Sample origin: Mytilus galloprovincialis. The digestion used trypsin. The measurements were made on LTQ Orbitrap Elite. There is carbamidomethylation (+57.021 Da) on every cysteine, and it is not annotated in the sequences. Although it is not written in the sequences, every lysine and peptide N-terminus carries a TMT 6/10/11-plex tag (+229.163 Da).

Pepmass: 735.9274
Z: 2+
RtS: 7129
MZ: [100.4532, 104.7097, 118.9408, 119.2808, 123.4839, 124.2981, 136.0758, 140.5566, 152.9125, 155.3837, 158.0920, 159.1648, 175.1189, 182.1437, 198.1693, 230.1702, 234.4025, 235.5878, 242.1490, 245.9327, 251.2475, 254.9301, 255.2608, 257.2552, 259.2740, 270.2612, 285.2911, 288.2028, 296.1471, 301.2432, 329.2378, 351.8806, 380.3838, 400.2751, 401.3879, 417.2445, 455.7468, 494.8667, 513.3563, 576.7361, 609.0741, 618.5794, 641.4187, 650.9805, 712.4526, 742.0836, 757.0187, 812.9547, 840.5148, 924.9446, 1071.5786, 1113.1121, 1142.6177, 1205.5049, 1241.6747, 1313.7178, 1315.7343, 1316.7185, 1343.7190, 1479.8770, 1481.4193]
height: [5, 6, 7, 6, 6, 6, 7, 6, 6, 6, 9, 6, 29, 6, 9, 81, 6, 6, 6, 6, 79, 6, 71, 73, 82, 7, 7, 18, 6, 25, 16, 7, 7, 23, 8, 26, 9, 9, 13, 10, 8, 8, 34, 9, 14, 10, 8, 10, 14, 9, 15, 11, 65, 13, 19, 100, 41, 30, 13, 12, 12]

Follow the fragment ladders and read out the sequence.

Precursor record: m/z 735.9274 | charge 2+ | neutral mass 1469.840 Da.

In the y series, reading runs from the C-terminus and begins at water plus a proton (19.018):
y1 175.1189: +156.1011 = R
y2 288.2028: +113.0839 = L/I
y3 417.2445: +129.0417 = E
y 1071.5786: +654.3341 = a gap of unknown composition
y 1142.6177: +71.0391 = A
The whole peptide (MH+) lies 328.23 above the last y ion, matching V with the terminal +229.16

The b series is read from the N-terminus and starts from a proton (1.007):
b1 329.2378: +328.2305 = V with the terminal +229.16
b2 400.2751: +71.0373 = A
b3 513.3563: +113.0812 = L/I
b4 641.4187: +128.0624 = Q
b5 712.4526: +71.0339 = A
b6 840.5148: +128.0622 = Q

b 840.5148 plus y 417.2445 differs from the neutral mass plus two protons by 214.10 = a gap that may be D + V (this step gives no order)

So far the sequence reads VALQAQ(214.10 Da)ELR, with masses in place of the unread parts. Read L as L or I.

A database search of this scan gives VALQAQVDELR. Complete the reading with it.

214.10 = VD (calculated 214.095)
Its calculated mass is 1469.840 Da, and the precursor gives 1469.840.

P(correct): 99%
Labelled peaks:
tag ion: 230.1702
y10: 1142.6177
b4: 641.4187
y1: 175.1189
y3: 417.2445
a1: 301.2432
b2: 400.2751
y2: 288.2028
b1: 329.2378
y9: 1071.5786
b5: 712.4526
b6: 840.5148
b3: 513.3563
y1-NH3: 158.0920